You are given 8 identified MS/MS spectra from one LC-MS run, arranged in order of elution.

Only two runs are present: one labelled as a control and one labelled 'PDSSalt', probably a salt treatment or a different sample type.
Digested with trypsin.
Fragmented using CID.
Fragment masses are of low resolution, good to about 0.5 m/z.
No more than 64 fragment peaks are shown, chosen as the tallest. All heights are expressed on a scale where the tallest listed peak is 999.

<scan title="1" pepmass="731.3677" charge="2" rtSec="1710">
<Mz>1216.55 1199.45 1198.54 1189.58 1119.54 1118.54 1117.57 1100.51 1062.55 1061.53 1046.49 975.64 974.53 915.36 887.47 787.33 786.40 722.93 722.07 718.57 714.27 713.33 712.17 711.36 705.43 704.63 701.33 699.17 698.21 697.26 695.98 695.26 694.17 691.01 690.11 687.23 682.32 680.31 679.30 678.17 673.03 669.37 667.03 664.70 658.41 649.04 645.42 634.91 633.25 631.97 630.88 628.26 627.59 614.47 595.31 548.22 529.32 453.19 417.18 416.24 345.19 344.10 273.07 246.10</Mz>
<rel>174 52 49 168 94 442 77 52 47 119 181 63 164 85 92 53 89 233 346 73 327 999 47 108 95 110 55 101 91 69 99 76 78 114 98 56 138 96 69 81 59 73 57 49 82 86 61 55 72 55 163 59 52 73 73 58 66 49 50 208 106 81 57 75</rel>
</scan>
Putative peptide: SNAAGSSTQEIAVAR (firm, 99%)
Labelled peaks:
246.10 y2
345.19 y3
416.24 y4
529.32 y5
658.41 y6
786.40 y7
887.47 y8
974.53 y9
1061.53 y10
1118.54 y11
1189.58 y12
595.31 y12++
630.88 y13++
273.07 b3
344.10 b4
1046.49 b11
1117.57 b12
1216.55 b13
915.36 b10-H2O
1198.54 b13-H2O
1199.45 b13-NH3
722.07 prec-H2O++
417.18 y4 13C
975.64 y9 13C
1062.55 y10 13C
1119.54 y11 13C

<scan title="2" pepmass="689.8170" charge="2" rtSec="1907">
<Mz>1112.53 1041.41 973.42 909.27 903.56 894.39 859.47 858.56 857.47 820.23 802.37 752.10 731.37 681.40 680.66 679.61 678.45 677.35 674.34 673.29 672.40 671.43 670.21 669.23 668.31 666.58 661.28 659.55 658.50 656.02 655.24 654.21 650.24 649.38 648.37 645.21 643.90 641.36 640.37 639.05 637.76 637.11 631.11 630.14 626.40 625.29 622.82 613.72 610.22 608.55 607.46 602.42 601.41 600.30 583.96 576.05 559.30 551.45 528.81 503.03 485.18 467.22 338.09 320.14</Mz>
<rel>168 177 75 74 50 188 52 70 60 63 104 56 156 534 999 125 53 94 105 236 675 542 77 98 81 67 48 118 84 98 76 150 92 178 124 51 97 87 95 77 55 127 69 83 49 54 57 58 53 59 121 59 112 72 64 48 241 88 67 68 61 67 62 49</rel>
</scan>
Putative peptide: EHAFYGDPVESK (firm, 99%)
Labelled peaks:
559.30 y5
674.34 y6
731.37 y7
894.39 y8
1041.41 y9
1112.53 y10
625.29 y11++
338.09 b3
485.18 b4
648.37 b5
820.23 b7
320.14 b3-H2O
467.22 b4-H2O
802.37 b7-H2O
677.35 a6
680.66 prec-H2O++

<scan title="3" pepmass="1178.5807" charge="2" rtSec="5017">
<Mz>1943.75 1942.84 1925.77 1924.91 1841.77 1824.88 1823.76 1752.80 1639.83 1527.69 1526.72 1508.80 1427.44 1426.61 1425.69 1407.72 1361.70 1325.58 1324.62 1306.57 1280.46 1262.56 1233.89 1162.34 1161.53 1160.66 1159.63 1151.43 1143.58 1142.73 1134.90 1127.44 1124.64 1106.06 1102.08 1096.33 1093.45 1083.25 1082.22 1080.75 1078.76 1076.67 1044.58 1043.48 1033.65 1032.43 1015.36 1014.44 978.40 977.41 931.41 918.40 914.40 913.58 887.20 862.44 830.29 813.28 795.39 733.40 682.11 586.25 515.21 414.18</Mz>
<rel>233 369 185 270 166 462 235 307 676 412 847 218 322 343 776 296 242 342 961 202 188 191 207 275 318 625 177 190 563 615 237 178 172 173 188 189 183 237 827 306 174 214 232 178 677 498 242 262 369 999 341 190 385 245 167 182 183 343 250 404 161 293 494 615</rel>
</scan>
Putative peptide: ANSESDLLTTFTVDEFATPGLK (firm, 99%)
Labelled peaks:
414.18 y4
515.21 y5
733.40 y7
862.44 y8
977.41 y9
1076.67 y10
1324.62 y12
1425.69 y13
1526.72 y14
1639.83 y15
1752.80 y16
830.29 b8
931.41 b9
1032.43 b10
1280.46 b12
1841.77 b17
1942.84 b18
1159.63 y11-H2O
1306.57 y12-H2O
1407.72 y13-H2O
1508.80 y14-H2O
813.28 b8-NH3
914.40 b9-NH3
1014.44 b10-H2O
1262.56 b12-H2O
1361.70 b13-H2O
1823.76 b17-H2O
1924.91 b18-H2O
586.25 y6 or b6-H2O
978.40 y9 13C
1325.58 y12 13C
1426.61 y13 13C
1527.69 y14 13C
1943.75 b18 13C

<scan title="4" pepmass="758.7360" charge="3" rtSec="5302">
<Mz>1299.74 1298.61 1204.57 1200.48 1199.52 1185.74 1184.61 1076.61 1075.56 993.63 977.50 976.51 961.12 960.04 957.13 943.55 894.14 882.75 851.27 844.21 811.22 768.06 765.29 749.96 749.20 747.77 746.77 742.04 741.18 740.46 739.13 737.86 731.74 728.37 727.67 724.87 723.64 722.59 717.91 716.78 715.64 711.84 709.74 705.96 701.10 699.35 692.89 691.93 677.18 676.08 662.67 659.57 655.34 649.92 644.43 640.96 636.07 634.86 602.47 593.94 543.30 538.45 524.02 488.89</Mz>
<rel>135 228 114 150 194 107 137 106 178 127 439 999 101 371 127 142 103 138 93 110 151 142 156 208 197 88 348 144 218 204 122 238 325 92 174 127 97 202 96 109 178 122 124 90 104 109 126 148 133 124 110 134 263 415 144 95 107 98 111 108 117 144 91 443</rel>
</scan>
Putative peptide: ELLPAMTSNLEVPYDILVEK (good, 90%)
Labelled peaks:
976.51 y8
488.89 y8++
1075.56 y9
538.45 y9++
1204.57 y10
659.57 y11++
960.04 y17++
655.34 b6
1199.52 b11
1298.61 b12
649.92 b12++
894.14 b16++
699.35 y6-NH3
640.96 b12-H2O++
728.37 a7
977.50 y8 13C
1076.61 y9 13C
1200.48 b11 13C
1299.74 b12 13C

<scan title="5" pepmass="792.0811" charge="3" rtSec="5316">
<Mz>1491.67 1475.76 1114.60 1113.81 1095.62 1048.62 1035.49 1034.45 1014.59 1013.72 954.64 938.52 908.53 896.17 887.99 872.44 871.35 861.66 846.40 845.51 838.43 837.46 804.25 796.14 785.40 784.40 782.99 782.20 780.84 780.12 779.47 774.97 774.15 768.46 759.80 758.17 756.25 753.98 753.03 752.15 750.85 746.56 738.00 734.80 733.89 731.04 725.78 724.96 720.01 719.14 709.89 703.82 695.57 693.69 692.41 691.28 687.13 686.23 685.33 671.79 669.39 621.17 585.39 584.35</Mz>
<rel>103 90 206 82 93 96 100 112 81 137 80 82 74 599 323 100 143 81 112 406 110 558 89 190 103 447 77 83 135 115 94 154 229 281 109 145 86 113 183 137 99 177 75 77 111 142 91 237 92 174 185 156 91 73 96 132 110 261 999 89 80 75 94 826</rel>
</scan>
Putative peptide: AIPSIM(+15.99)EIYNLDDVVTPAQLR (good, 90%)
Labelled peaks:
584.35 y5
685.33 y6
784.40 y7
1095.62 y19++
758.17 b7
871.35 b8
1034.45 b9
1491.67 b13
746.56 b13++
796.14 b14++
845.51 b15++
896.17 b16++
585.39 y5 13C
686.23 y6 13C
785.40 y7 13C
872.44 b8 13C

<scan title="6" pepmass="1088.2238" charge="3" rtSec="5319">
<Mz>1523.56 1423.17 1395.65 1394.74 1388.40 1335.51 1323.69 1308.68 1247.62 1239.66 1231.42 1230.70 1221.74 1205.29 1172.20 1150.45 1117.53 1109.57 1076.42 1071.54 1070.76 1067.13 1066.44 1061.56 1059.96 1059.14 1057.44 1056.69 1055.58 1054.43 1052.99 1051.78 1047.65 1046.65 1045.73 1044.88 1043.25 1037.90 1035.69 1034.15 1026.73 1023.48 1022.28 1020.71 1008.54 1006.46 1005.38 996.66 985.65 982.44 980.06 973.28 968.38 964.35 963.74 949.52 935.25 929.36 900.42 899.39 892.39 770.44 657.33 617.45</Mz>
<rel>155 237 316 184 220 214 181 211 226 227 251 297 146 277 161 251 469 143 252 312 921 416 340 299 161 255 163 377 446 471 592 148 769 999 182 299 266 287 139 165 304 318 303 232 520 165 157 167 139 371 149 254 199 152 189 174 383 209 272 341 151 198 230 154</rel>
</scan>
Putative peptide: LIEAERPDLIAFTGDNIFGGSATDAAESLLR (good, 90%)
Labelled peaks:
617.45 y5
1046.65 y10
1247.62 y13
1394.74 y14
1150.45 b10
1221.74 b11
935.25 b17++
1008.54 b18++
1323.69 b26++
1388.40 b27++
1047.65 y10 13C

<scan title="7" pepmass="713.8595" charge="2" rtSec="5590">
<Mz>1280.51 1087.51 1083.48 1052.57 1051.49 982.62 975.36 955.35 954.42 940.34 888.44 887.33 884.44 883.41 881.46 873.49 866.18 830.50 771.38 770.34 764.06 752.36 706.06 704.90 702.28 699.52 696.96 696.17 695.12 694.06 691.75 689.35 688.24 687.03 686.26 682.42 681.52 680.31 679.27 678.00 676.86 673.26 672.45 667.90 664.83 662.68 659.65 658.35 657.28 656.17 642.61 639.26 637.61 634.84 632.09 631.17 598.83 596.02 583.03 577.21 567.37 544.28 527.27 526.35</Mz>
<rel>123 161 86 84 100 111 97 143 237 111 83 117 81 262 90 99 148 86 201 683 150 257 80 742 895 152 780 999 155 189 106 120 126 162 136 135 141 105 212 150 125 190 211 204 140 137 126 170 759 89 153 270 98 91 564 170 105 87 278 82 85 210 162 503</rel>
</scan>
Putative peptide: ETLEALLDM(+15.99)FTK (firm, 99%)
Labelled peaks:
770.34 y6
883.41 y7
954.42 y8
1083.48 y9
598.83 y10++
544.28 b5
1280.51 b11
526.35 b5-H2O
639.26 b6-H2O or y5-H2O
657.28 y5 or b6
752.36 b7-H2O or y6-H2O
704.90 prec-H2O++
527.27 b5-H2O 13C
771.38 y6 13C
884.44 y7 13C
955.35 y8 13C

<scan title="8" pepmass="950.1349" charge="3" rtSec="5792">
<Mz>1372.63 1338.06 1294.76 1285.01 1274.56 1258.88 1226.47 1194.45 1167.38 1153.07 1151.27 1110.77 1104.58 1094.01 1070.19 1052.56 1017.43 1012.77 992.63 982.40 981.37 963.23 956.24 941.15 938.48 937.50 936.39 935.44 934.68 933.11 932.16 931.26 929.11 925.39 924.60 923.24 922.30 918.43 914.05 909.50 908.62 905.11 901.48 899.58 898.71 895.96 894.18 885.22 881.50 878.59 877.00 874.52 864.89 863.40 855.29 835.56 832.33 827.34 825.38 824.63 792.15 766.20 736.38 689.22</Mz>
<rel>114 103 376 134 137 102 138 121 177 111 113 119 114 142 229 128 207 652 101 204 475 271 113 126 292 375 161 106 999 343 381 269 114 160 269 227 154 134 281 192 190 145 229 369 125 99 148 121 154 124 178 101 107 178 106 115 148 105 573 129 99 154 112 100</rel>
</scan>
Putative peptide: DLFHAVQIAGVLAC(+57.02)SVDAGVYDDVASR (good, 90%)
Labelled peaks:
825.38 y7
981.37 y9
1167.38 y11
792.15 b15++
934.68 b18++
1012.77 b20++
1094.01 b21++
1258.88 b24++
924.60 b8 or y8
963.23 b19++ or y19++
1052.56 y10 or b10
982.40 y9 13C